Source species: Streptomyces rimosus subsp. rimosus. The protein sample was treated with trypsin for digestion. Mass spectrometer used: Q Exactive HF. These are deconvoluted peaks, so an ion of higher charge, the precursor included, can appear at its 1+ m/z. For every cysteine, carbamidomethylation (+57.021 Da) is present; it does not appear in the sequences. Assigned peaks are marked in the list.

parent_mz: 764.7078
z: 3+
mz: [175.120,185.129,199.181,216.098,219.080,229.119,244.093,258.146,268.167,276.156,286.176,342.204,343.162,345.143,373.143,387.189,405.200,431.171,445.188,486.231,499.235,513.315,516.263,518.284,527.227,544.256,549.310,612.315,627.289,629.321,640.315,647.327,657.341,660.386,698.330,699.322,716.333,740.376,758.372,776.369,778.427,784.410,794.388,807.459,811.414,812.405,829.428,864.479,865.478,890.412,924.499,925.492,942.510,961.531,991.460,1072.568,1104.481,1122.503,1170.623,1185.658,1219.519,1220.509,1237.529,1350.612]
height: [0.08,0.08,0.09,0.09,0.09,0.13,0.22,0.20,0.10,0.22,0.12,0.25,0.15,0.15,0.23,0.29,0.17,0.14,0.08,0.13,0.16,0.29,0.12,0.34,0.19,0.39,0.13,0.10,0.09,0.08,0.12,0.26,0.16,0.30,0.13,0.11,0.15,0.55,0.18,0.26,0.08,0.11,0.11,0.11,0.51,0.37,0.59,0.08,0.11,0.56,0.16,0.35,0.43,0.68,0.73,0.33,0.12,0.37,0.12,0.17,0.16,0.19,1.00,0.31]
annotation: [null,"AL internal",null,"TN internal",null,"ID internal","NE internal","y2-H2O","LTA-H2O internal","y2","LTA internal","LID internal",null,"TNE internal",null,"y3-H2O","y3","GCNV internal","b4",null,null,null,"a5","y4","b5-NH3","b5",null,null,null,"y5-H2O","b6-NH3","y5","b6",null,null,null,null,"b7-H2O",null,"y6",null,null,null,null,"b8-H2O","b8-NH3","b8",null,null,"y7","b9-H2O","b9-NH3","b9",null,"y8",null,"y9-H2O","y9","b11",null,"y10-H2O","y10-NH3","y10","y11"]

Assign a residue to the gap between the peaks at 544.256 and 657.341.
Delta = 113.085; match: leucine or isoleucine (L/I) (residue mass 113.084).

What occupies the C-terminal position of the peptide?
Lysine, written K.

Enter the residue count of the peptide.
Length: 20 residues.

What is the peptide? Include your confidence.
LGCNVLTALIDMTNEELEEK [0.99]

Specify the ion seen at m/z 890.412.
The peak at m/z 890.412 belongs to y7, i.e. the last 7 residues (NEELEEK), charge 1+.